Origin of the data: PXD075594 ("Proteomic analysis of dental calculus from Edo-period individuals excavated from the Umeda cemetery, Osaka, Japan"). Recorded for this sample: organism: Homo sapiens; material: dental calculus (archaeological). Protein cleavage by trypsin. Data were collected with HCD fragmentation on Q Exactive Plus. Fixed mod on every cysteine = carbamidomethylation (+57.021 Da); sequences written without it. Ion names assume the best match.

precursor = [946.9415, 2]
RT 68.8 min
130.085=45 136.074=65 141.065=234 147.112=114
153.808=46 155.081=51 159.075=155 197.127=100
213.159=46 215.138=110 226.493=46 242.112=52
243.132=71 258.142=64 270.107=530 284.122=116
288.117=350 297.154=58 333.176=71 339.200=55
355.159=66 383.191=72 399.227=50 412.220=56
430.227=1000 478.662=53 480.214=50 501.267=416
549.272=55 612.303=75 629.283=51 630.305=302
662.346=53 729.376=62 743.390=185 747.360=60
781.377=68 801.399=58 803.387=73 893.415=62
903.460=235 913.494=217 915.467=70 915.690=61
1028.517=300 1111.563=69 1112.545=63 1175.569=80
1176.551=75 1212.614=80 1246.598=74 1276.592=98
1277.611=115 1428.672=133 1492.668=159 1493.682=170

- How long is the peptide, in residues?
  A total of 18 residues.

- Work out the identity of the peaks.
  {"147.11": "y1 +K", "333.18": "y3 +GE", "430.23": "y4 +P", "501.27": "y5 +A", "630.31": "y6 +E", "743.39": "y7 +I", "913.49": "y9 +GI", "1028.52": "y10 +N[Deamidated]", "1175.57": "y11 +M[Oxidation]", "1276.59": "y12 +T", "1492.67": "y14 +DT", "803.39": "y15++ +I", "159.08": "b2 +GT", "288.12": "b3 +E", "130.09": "y1-NH3", "258.14": "y2-H2O", "412.22": "y4-H2O", "612.30": "y6-H2O", "1111.56": "y11-CH4SO", "1428.67": "y14-CH4SO", "141.07": "b2-H2O", "270.11": "b3-H2O", "383.19": "b4-H2O", "155.08": "PG internal", "215.14": "EI-CO internal", "243.13": "EI internal", "284.12": "PGE internal", "355.16": "EAPG internal", "1493.68": "y14 13C"}

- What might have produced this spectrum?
  GTEIDTTM[Oxidation]N[Deamidated]GIIEAPGEK, firm

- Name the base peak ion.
  You are looking at y4 at m/z 430.227, which corresponds to the last 4 residues (PGEK), charge 1+.